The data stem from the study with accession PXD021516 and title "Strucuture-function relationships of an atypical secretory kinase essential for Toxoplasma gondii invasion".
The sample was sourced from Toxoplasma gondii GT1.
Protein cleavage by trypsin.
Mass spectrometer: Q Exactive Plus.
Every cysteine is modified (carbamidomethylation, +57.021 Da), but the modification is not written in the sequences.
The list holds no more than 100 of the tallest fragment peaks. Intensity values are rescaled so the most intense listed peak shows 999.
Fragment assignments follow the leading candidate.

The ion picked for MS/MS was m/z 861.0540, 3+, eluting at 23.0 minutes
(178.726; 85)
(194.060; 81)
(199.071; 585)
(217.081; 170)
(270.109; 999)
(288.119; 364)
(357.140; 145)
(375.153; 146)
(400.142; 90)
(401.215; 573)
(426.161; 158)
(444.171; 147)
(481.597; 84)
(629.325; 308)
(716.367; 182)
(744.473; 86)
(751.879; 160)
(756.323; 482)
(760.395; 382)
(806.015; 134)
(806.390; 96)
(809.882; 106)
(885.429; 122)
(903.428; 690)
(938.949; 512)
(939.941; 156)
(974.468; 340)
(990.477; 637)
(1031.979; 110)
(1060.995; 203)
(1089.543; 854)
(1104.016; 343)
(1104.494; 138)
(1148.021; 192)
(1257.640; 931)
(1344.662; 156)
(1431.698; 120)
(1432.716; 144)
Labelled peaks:
b3-H2O: 270.109
y12: 1257.640
y10: 1089.543
y18²⁺: 903.428
y9: 990.477
b2-H2O: 199.071
y3: 401.215
y19²⁺: 938.949
y7: 760.395
b3: 288.119
y23²⁺: 1104.016
y20²⁺: 974.468
y12²⁺: 629.325
y14²⁺: 716.367
b2: 217.081
y15²⁺: 751.879
y13: 1344.662
b5-H2O: 444.171
b4: 375.153
b4-H2O: 357.140
y14: 1431.698
y21²⁺: 1031.979
Top hit: DTASSGDAASTDASSPAVTEGSSKPER (0.99)
Precursor mass error: -0.8 ppm; Order not shown by the fragments: D1-T2, S5-G6, S10-D12, P16-A17, T19-E20, G21-K24, P25-R27